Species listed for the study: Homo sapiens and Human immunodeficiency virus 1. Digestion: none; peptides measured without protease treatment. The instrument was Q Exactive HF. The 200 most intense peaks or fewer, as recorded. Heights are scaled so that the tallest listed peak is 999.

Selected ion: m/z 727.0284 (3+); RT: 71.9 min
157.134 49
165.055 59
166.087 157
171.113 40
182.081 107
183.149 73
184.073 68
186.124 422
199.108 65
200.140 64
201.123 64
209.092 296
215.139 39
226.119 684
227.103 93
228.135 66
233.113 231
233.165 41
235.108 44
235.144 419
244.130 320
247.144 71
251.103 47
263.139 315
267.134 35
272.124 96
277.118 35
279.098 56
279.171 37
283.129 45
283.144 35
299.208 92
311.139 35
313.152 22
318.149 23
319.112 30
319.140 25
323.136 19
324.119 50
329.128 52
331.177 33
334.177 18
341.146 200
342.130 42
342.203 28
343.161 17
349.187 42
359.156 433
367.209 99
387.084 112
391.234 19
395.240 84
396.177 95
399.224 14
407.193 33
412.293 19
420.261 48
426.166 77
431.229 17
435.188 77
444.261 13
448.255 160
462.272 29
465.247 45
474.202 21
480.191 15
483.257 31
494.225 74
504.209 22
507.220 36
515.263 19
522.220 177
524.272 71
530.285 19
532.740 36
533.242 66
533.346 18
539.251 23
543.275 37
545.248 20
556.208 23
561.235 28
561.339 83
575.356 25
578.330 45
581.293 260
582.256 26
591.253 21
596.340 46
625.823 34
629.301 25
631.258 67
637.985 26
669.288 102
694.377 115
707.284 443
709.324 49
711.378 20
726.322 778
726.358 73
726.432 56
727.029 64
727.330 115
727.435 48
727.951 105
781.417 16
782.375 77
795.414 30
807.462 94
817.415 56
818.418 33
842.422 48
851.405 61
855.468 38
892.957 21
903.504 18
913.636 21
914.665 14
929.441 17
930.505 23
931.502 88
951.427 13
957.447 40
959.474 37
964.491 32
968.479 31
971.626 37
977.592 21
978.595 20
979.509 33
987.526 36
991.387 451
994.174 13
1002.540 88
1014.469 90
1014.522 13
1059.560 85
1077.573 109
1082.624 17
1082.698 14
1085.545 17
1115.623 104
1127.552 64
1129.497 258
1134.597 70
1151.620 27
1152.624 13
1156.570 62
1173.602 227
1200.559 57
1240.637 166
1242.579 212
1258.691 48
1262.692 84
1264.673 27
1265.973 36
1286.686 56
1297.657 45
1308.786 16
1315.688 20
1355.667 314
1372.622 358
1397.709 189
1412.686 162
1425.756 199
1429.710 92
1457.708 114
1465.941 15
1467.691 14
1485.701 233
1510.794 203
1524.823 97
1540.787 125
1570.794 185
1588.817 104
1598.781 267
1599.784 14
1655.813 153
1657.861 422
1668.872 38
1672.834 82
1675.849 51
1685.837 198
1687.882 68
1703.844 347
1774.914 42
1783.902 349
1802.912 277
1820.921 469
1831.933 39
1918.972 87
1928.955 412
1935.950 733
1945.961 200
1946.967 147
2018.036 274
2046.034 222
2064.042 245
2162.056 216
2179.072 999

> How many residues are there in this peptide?
The peptide is 18 residues long.

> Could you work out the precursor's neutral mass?
In daltons, 2178.063, from (m/z − 1.00728) × 3.

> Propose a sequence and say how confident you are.
DKDYFLFRDGDILGKYVD
Estimated confidence: 99%

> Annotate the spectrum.
233.113,y2
396.177,y3
524.272,y4
581.293,y5
694.377,y6
807.462,y7
979.509,y9
625.823,y11^2
1397.709,y12
1510.794,y13
1657.861,y14
1820.921,y15
1935.950,y16
968.479,y16^2
2064.042,y17
244.130,b2
359.156,b3
522.220,b4
669.288,b5
782.375,b6
929.441,b7
1085.545,b8
543.275,b8^2
1200.559,b9
629.301,b10^2
1372.622,b11
1485.701,b12
1598.781,b13
1655.813,b14
1783.902,b15
2046.034,b17
1802.912,y15-H2O
959.474,y16-H2O^2
226.119,b2-H2O
227.103,b2-NH3
341.146,b3-H2O
342.130,b3-NH3
504.209,b4-H2O
1467.691,b12-H2O
1928.955,b16-H2O
1014.522,b17-H2O^2
494.225,a4
1457.708,a12
1570.794,a13
2018.036,a17
727.029,p^3
2179.072,p
171.113,internal-LG
186.124,internal-GK
235.144,internal-YV-CO
251.103,internal-DY-CO
263.139,internal-YV
279.098,internal-DY
283.144,internal-YF-CO
299.208,internal-LGK
311.139,internal-YF
342.203,internal-DIL
349.187,internal-GKY
391.234,internal-KYV
399.224,internal-GDIL
407.193,internal-KDY
412.293,internal-ILGK
426.166,internal-DYF
448.255,internal-GKYV
462.272,internal-LGKY
539.251,internal-DYFL
1599.784,b13 isotope

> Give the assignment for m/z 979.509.
At m/z 979.509: y9, corresponding to the last 9 residues (GDILGKYVD), charge 1+.

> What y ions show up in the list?
y2, y3, y4, y5, y6, y7, y9, y11, y12, y13, y14, y15, y16 and y17.